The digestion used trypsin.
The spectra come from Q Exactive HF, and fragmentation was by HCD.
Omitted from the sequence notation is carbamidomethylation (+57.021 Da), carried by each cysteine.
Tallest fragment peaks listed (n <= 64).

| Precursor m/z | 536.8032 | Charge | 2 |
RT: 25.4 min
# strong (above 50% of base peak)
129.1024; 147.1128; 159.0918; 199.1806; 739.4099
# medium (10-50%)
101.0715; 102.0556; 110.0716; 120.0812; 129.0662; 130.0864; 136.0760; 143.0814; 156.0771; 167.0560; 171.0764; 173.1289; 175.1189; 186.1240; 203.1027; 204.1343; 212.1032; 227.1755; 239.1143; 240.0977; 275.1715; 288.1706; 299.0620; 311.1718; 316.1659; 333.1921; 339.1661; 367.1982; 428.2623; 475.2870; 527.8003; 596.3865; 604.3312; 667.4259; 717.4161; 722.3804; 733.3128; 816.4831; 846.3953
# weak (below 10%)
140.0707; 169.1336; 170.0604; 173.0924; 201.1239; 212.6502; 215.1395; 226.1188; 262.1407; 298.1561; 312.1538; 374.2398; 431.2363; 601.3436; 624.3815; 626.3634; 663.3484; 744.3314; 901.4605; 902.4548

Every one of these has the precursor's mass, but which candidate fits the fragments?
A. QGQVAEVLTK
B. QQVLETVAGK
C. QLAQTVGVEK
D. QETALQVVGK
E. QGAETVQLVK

Candidate B: QQVLETVAGK.

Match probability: 99%
Peaks accounted for: a1+ at 101.0715 | immonium E at 102.0556 | y1-H2O+ at 129.1024 | y1-NH3+ at 130.0864 | y1+ at 147.1128 | y2-H2O+ at 186.1240 | y2+ at 204.1343 | b2-H2O+ at 239.1143 | b2-NH3+ at 240.0977 | y3+ at 275.1715 | b3-NH3+ at 339.1661 | y4+ at 374.2398 | y5+ at 475.2870 | precursor-H2O++ at 527.8003 | y6+ at 604.3312 | y7+ at 717.4161 | y8+ at 816.4831